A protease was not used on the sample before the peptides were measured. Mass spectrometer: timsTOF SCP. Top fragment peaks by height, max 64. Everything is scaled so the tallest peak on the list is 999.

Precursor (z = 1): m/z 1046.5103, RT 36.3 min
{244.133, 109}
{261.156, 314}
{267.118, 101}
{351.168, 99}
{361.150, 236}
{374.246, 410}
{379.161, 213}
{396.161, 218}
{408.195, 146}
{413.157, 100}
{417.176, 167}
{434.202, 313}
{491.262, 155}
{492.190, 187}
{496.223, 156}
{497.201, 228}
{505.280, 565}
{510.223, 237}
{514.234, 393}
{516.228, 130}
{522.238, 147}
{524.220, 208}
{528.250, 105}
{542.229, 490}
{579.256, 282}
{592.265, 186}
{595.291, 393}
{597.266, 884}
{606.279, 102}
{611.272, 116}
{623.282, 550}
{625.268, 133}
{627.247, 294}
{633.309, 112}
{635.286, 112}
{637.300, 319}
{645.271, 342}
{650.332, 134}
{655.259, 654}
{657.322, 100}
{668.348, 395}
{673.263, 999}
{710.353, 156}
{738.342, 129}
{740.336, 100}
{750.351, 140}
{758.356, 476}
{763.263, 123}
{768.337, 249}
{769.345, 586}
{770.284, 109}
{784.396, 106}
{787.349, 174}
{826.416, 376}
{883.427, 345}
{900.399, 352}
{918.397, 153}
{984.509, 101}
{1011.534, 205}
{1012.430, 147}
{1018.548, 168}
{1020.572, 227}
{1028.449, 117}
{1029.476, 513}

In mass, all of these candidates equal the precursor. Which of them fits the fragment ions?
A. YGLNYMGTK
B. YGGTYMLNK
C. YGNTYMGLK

The answer is B. Count of matched b and y ions: 4 for A, 10 for B and 3 for C.

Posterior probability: 0.99
Explained peaks: [(261.156, "y2"), (374.246, "y3"), (505.280, "y4"), (668.348, "y5"), (826.416, "y7"), (883.427, "y8"), (379.161, "b4"), (542.229, "b5"), (673.263, "b6"), (900.399, "b8"), (361.150, "b4-H2O"), (524.220, "b5-H2O"), (655.259, "b6-H2O"), (768.337, "b7-H2O"), (351.168, "a4"), (514.234, "a5"), (645.271, "a6"), (1029.476, "precursor-NH3"), (396.161, "int(TYM)"), (408.195, "int(YML)"), (522.238, "int(YMLN)")]